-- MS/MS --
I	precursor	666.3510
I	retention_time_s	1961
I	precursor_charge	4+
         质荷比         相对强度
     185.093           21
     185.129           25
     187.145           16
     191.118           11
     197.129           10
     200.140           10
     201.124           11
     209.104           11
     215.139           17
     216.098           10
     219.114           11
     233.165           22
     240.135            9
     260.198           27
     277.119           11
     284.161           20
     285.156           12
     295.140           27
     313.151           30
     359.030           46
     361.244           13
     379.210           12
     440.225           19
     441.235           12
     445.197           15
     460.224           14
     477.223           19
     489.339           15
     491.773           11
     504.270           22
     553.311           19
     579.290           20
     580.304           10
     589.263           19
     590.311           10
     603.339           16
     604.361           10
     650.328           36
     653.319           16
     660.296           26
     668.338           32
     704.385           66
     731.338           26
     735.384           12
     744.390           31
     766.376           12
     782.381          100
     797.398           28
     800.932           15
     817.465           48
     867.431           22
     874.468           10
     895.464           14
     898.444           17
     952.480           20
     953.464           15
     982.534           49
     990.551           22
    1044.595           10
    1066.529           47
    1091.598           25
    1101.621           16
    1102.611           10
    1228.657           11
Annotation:
b2 185.129
y2 260.198
y3 361.244
y4 489.339
y14-H2O^2+ 735.384
y14^2+ 744.390
y15^2+ 800.932
y16^2+ 874.468
y9 990.551
y10 1091.598
y11 1228.657
Candidate sequences: {"LAPSQFEAAFLSTAHTSADIDKTIK": "90%"}
Calculated mass: 2661.3650 Da
Share of listed intensity explained: 15%
Bond coverage: 10 of 24
Protein: Glutamate-1-semialdehyde 2,1-aminomutase (hemL, A0A0K2GJ57)
Residues: 394-418
Taxon: Nitrospira moscoviensis
Precursor neutral mass: 2661.375 Da
Termini: one end was not made by the enzyme
Order taken from the database: L1-A2, P3-A9, S12-A14, S17-D21, I24-K25

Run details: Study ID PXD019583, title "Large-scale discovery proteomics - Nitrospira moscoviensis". Sample species: Nitrospira moscoviensis. Sample details: strain: M-1; genome: NZ_CP011801.1; material: cells; medium: NOB mineral salts medium with nitrite; setting: membrane bioreactor, steady state; extract: membrane protein fraction (DDM solubilised). The enzyme used for digestion was trypsin. Recorded on Q Exactive.